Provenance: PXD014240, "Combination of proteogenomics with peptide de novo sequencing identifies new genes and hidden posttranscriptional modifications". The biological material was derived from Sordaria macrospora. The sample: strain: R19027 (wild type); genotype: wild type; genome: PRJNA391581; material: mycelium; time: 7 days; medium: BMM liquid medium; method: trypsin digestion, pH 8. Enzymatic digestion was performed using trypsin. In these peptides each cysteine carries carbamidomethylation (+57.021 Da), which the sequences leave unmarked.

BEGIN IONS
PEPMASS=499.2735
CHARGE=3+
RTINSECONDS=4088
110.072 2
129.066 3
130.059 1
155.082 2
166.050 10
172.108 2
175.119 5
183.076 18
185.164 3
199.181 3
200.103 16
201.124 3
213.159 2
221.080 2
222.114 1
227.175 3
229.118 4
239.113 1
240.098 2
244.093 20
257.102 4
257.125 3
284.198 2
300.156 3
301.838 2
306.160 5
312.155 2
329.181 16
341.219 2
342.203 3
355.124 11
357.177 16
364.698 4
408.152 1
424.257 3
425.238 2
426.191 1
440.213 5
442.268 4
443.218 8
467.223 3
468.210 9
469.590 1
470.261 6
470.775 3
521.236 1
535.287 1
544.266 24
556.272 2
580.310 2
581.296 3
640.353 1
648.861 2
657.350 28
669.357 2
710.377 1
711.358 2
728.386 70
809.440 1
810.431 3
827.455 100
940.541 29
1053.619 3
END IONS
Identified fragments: 175.119 y1 +R | 306.160 y2 +M | 443.218 y3 +H | 222.114 y3^2 | 544.266 y4 +T | 657.350 y5 +L | 329.181 y5^2 | 728.386 y6 +A | 364.698 y6^2 | 827.455 y7 +V | 940.541 y8 +I | 470.775 y8^2 | 1053.619 y9 +L | 648.861 y12^2 +GAD | 200.103 b2 +AQ | 257.125 b3 +G | 556.272 b6 +ADL | 669.357 b7 +I | 426.191 y3-NH3 | 710.377 y6-H2O | 711.358 y6-NH3 | 809.440 y7-H2O | 810.431 y7-NH3 | 183.076 b2-NH3 | 239.113 b3-H2O | 240.098 b3-NH3 | 172.108 a2 | 129.066 GA internal | 185.164 IV-CO internal | 199.181 LI-CO internal | 201.124 DL-CO internal | 213.159 IV internal | 227.175 LI internal | 229.118 DL internal | 244.093 GAD internal | 284.198 IVA internal | 300.156 ADL internal | 342.203 DLI internal | 357.177 GADL internal | 110.072 imm H
ID: AQGADLIVALTHMR - near certain
Modified residues: none | Formula: C64H110N20O19S | Theoretical neutral mass: 1494.7977 Da | Mass error: +0.7 ppm | Bond coverage: 11 of 13 | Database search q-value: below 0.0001 | Protein match: 5'-nucleotidase (SMACR_07294, A0A8S8ZNS7) | Protein positions: 215-228 | Species: Sordaria macrospora | Measured neutral mass: 1494.799 Da